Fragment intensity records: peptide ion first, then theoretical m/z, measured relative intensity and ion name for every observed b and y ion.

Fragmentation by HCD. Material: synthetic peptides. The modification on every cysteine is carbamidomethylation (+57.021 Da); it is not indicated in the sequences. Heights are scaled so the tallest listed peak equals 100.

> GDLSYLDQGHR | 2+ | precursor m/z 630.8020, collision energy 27
> 173.056 3 <b2>
> 175.119 33 <y1>
> 286.140 27 <b3>
> 312.178 7 <y2>
> 363.188 5 <y6^2+>
> 369.199 20 <y3>
> 373.172 27 <b4>
> 444.720 19 <y7^2+>
> 488.236 48 <y8^2+>
> 497.258 48 <y4>
> 544.778 43 <y9^2+>
> 602.291 8 <y10^2+>
> 612.285 86 <y5>
> 649.319 5 <b6>
> 725.369 100 <y6>
> 764.346 6 <b7>
> 888.432 74 <y7>
> 975.464 74 <y8>
> 1086.485 6 <b10>
> 1088.548 4 <y9>

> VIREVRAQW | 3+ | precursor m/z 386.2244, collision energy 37
> 205.097 33 <y1>
> 213.160 11 <b2>
> 333.156 5 <y2>
> 369.261 20 <b3>
> 377.240 100 <b6^2+>
> 412.759 14 <b7^2+>
> 472.757 10 <y7^2+>
> 476.788 34 <b8^2+>
> 498.303 51 <b4>
> 529.299 34 <y8^2+>
> 560.294 4 <y4>
> 597.372 11 <b5>
> 659.362 8 <y5>
> 788.405 8 <y6>
> 824.510 5 <b7>

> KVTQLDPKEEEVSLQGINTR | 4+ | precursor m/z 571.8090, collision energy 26
> 175.119 8 <y1>
> 228.171 4 <b2>
> 252.150 2 <y4^2+>
> 276.167 3 <y2>
> 343.198 3 <b6^2+>
> 344.690 10 <y6^2+>
> 390.210 21 <y3>
> 390.212 21 <b10^3+>
> 401.233 7 <y7^2+>
> 457.277 2 <b4>
> 495.259 8 <b13^3+>
> 503.294 10 <y4>
> 560.315 100 <y5>
> 570.361 9 <b5>
> 575.640 2 <b15^3+>
> 584.814 3 <b10^2+>
> 649.335 20 <b11^2+>
> 670.357 4 <b18^3+>
> 685.388 34 <b6>
> 688.374 48 <y6>
> 698.870 20 <b12^2+>
> 719.378 21 <y19^3+>
> 742.386 38 <b13^2+>
> 798.928 13 <b14^2+>
> 801.458 6 <y7>
> 891.468 4 <b16^2+>

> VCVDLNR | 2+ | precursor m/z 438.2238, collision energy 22
> 175.119 1 <y1>
> 260.106 49 <b2>
> 289.162 2 <y2>
> 308.674 1 <y5^2+>
> 359.175 5 <b3>
> 388.690 34 <y6^2+>
> 402.246 9 <y3>
> 474.202 1 <b4>
> 517.273 33 <y4>
> 587.286 1 <b5>
> 616.341 100 <y5>
> 776.372 32 <y6>

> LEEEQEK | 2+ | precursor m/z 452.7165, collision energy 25
> 147.113 8 <y1>
> 243.134 49 <b2>
> 276.155 5 <y2>
> 404.214 8 <y3>
> 533.257 11 <y4>
> 662.299 100 <y5>
> 791.342 60 <y6>

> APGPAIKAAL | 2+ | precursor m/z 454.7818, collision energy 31
> 132.102 25 <y1>
> 169.097 48 <b2>
> 203.139 18 <y2>
> 226.119 36 <b3>
> 274.176 3 <y3>
> 318.197 9 <b7^2+>
> 323.171 19 <b4>
> 342.226 94 <y7^2+>
> 353.716 18 <b8^2+>
> 370.737 9 <y8^2+>
> 389.235 3 <b9^2+>
> 394.208 4 <b5>
> 402.271 44 <y4>
> 419.263 100 <y9^2+>
> 507.293 7 <b6>
> 515.355 26 <y5>
> 586.392 28 <y6>
> 635.388 9 <b7>
> 683.445 35 <y7>
> 706.425 12 <b8>
> 740.466 66 <y8>
> 777.462 6 <b9>
> 837.519 6 <y9>

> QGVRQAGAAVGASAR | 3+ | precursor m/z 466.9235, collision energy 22
> 175.119 1 <y1>
> 231.127 1 <y5^2+>
> 246.156 1 <y2>
> 280.661 13 <y6^2+>
> 285.156 1 <b3>
> 285.161 1 <b5^2+>
> 316.180 2 <y7^2+>
> 320.680 1 <b6^2+>
> 333.188 6 <y3>
> 349.191 2 <b7^2+>
> 351.698 1 <y8^2+>
> 384.709 18 <b8^2+>
> 404.225 10 <y4>
> 420.228 35 <b9^2+>
> 461.247 100 <y5>
> 469.762 12 <b10^2+>
> 498.273 4 <b11^2+>
> 557.807 2 <y12^2+>
> 560.315 19 <y6>
> 631.352 6 <y7>
> 635.852 3 <y14^2+>
> 640.353 2 <b6>
> 697.374 3 <b7>
> 702.389 1 <y8>
> 759.411 1 <y9>
> 768.411 11 <b8>
> 839.448 26 <b9>
> 938.517 1 <b10>

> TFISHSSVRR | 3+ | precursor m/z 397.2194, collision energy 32
> 175.119 27 <y1>
> 249.123 14 <b2>
> 302.680 4 <y5^2+>
> 331.220 1 <y2>
> 362.207 4 <b3>
> 371.209 22 <y6^2+>
> 414.725 83 <y7^2+>
> 430.288 1 <y3>
> 449.239 1 <b4>
> 471.267 100 <y8^2+>
> 517.320 4 <y4>
> 544.802 19 <y9^2+>
> 604.353 12 <y5>
> 741.411 2 <y6>
> 828.443 2 <y7>

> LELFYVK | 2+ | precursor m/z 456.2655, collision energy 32
> 147.113 33 <y1>
> 243.134 82 <b2>
> 246.181 45 <y2>
> 356.218 6 <b3>
> 409.245 47 <y3>
> 556.313 54 <y4>
> 669.397 100 <y5>
> 798.440 66 <y6>

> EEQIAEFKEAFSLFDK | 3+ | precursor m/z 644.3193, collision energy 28
> 147.113 8 <y1>
> 259.092 8 <b2>
> 262.140 6 <y2>
> 378.700 1 <y6^2+>
> 387.151 6 <b3>
> 409.208 6 <y3>
> 522.292 7 <y4>
> 542.787 9 <y9^2+>
> 609.324 17 <y5>
> 616.322 24 <y10^2+>
> 680.843 19 <y11^2+>
> 716.361 100 <y12^2+>
> 756.393 14 <y6>
> 772.903 41 <y13^2+>
> 827.430 11 <y7>
> 836.933 23 <y14^2+>
> 901.454 4 <y15^2+>
> 956.472 11 <y8>
> 1084.567 2 <y9>

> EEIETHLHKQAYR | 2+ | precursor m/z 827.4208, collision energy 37
> 175.119 28 <y1>
> 259.092 43 <b2>
> 372.177 5 <b3>
> 409.219 14 <y3>
> 526.791 18 <y8^2+>
> 537.278 30 <y4>
> 577.315 14 <y9^2+>
> 665.373 28 <y5>
> 739.326 12 <b6>
> 802.432 100 <y6>
> 915.516 55 <y7>
> 1052.575 34 <y8>
> 1153.623 22 <y9>
> 1282.665 14 <y10>

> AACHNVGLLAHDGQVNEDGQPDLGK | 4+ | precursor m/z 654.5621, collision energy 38
> 143.081 12 <b2>
> 147.113 33 <y1>
> 159.113 4 <y3^2+>
> 204.134 28 <y2>
> 265.153 7 <y5^2+>
> 317.218 43 <y3>
> 432.245 14 <y4>
> 440.171 10 <b4>
> 529.298 100 <y5>
> 554.214 17 <b5>
> 572.788 6 <b11^2+>
> 630.301 16 <b12^2+>
> 653.282 20 <b6>
> 658.812 17 <b13^2+>
> 710.304 16 <b7>
> 714.378 24 <y7>
> 722.841 54 <b14^2+>
> 772.375 8 <b15^2+>
> 823.388 21 <b8>
> 829.397 22 <b16^2+>
> 829.405 22 <y8>
> 936.472 11 <b9>
> 958.448 6 <y9>
> 1007.509 17 <b10>

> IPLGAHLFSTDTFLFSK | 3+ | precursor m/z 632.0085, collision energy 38
> 147.113 48 <y1>
> 211.144 53 <b2>
> 234.145 92 <y2>
> 295.176 48 <b6^2+>
> 324.228 4 <b3>
> 381.213 100 <y3>
> 452.287 8 <b5>
> 494.297 53 <y4>
> 576.806 6 <b11^2+>
> 589.346 77 <b6>
> 641.366 34 <y5>
> 702.430 10 <b7>
> 721.869 11 <y12^2+>
> 742.413 30 <y6>
> 785.899 6 <y14^2+>
> 842.441 10 <y15^2+>
> 857.440 18 <y7>
> 890.967 11 <y16^2+>
> 958.488 20 <y8>
> 1045.520 47 <y9>
> 1192.589 38 <y10>
> 1253.652 4 <b12>
> 1305.672 20 <y11>
> 1400.721 7 <b13>

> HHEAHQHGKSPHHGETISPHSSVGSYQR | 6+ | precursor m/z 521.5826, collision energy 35
> 175.119 23 <y1>
> 233.624 13 <y3^2+>
> 275.125 22 <b2>
> 277.140 8 <y4^2+>
> 303.178 100 <y2>
> 306.635 6 <b5^2+>
> 370.665 9 <b6^2+>
> 383.848 6 <b10^3+>
> 404.168 6 <b3>
> 461.885 8 <b12^3+>
> 466.241 68 <y3>
> 507.572 26 <b13^3+>
> 510.746 9 <y9^2+>
> 553.273 32 <y4>
> 559.273 9 <y10^2+>
> 569.593 15 <b15^3+>
> 603.276 30 <b16^3+>
> 610.294 44 <y5>
> 612.264 10 <b5>
> 623.795 14 <b11^2+>
> 669.981 24 <b18^3+>
> 692.324 16 <b12^2+>
> 740.322 11 <b6>
> 748.018 8 <b20^3+>
> 883.427 12 <y8>